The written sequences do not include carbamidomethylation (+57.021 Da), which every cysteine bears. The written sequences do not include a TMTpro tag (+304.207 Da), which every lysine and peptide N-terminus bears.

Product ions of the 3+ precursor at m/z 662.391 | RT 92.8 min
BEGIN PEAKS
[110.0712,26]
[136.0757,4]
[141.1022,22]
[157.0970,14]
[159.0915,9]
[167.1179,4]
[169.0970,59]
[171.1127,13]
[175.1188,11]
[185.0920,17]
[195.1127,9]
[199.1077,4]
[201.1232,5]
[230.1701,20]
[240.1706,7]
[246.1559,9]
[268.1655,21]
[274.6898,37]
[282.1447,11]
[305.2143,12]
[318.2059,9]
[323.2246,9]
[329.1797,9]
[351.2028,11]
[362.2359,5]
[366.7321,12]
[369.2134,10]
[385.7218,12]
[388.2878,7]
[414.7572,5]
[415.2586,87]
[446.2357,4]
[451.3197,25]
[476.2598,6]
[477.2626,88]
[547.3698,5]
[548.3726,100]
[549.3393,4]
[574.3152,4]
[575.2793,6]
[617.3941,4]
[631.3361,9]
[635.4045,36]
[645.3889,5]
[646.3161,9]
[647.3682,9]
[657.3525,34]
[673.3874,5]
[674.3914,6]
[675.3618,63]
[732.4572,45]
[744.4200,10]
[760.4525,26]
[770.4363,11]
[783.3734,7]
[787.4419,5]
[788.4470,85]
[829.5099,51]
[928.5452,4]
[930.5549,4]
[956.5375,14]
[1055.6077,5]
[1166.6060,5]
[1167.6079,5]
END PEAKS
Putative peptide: GDPTLPAVTPPSPK
Confidence in the match: confident, 99%
Also possible: -
Modifications: only the fixed ones; Explained intensity: 81%; Bond coverage: 12 of 13; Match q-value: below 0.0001; Residues the ladder does not order: P6-A7
Peak identities:
- y1, 451.3197
- y2, 548.3726
- y2 2+, 274.6898
- y3, 635.4045
- y3 2+, 318.2059
- y4, 732.4572
- y4 2+, 366.7321
- y5, 829.5099
- y5 2+, 415.2586
- y6, 930.5549
- b1, 362.2359
- b2, 477.2626
- b3, 574.3152
- b4, 675.3618
- b5, 788.4470
- b7, 956.5375
- b8, 1055.6077
- y3-H2O, 617.3941
- b4-H2O, 657.3525
- b5-H2O, 770.4363
- a4, 647.3682
- a5, 760.4525
- a7, 928.5452
- PA-CO internal, 141.1022
- PS-CO internal, 157.0970
- PP-CO internal, 167.1179
- PA internal, 169.0970
- AV internal, 171.1127
- PS internal, 185.0920
- PP internal, 195.1127
- PT internal, 199.1077
- VT internal, 201.1232
- PAV internal, 268.1655
- PPS internal, 282.1447
- PAVT internal, 369.2134
- whole tag, 305.2143

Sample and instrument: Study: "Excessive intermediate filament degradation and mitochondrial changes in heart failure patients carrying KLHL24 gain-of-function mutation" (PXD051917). The sample comes from Homo sapiens. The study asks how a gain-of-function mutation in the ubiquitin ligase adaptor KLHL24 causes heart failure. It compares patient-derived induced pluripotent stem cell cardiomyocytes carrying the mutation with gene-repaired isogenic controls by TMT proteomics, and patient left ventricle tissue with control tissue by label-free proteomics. The proteins had been digested by trypsin. Acquisition: HCD on Orbitrap Exploris 480.